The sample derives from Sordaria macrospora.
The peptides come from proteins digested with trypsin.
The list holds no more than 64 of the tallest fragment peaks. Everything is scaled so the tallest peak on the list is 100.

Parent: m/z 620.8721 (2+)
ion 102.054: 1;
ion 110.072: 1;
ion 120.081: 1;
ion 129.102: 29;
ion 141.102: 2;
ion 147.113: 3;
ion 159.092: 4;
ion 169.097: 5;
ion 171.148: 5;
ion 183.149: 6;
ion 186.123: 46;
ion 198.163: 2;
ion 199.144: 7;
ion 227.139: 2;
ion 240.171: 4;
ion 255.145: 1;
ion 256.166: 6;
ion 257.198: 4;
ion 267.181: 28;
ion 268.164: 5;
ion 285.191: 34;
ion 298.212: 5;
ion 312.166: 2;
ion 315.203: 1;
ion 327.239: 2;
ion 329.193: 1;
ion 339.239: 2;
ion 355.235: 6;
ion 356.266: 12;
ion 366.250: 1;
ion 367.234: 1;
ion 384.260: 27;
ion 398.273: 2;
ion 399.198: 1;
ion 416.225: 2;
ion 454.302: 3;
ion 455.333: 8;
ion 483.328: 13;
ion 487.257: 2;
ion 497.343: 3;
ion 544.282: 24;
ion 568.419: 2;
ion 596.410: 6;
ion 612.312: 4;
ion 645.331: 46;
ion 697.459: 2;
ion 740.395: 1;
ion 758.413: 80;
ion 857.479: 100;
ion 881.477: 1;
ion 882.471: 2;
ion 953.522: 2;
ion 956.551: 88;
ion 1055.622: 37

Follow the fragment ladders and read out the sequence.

The neutral mass calculated from the precursor m/z 620.8721 and charge 2+ is 1239.730 Da.

y-ion series, C-terminus onward, starting at 19.018 (water plus a proton):
y ion 329.193: +310.175 = unidentified residues
y ion 416.225: +87.032 = S
y ion 487.257: +71.032 = A
y ion 544.282: +57.025 = G
y ion 645.331: +101.049 = T
y ion 758.413: +113.082 = L/I
y ion 857.479: +99.066 = V
y ion 956.551: +99.072 = V
y ion 1055.622: +99.071 = V
The whole peptide (MH+) lies 185.11 above the last y ion, matching a gap that fits G + K (order open)

b fragments, read from the N-terminus, starting with one proton (1.007):
b2 186.123: +185.116 = a gap that fits G + K (order open)
b3 285.191: +99.068 = V
b4 384.260: +99.069 = V
b5 483.328: +99.068 = V
b6 596.410: +113.082 = L/I
b7 697.459: +101.049 = T

These singly charged ions give only part of the sequence: [185.116 Da]VVVLTGAS[310.175 Da]. L is written for L/I.

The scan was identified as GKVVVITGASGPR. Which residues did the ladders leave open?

185.116: GK, 185.116 by calculation
310.175: GPR, 310.175 by calculation
The peptide's calculated mass is 1239.730 Da.

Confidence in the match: confident, 99%
Peak annotations: 169.10 b2-NH3, 171.15 int. VV-CO, 186.12 b2, 199.14 int. VV, 255.15 y2-NH3, 257.20 a3, 267.18 b3-H2O, 268.16 b3-NH3, 285.19 b3, 298.21 int. VVV, 312.17 y3-NH3, 327.24 int. KVV, 329.19 y3, 356.27 a4, 366.25 b4-H2O, 367.23 b4-NH3, 384.26 b4, 399.20 y4-NH3, 416.23 y4, 455.33 a5, 483.33 b5, 487.26 y5, 544.28 y6, 568.42 a6, 596.41 b6, 645.33 y7, 697.46 b7, 758.41 y8, 857.48 y9, 956.55 y10, 1055.62 y11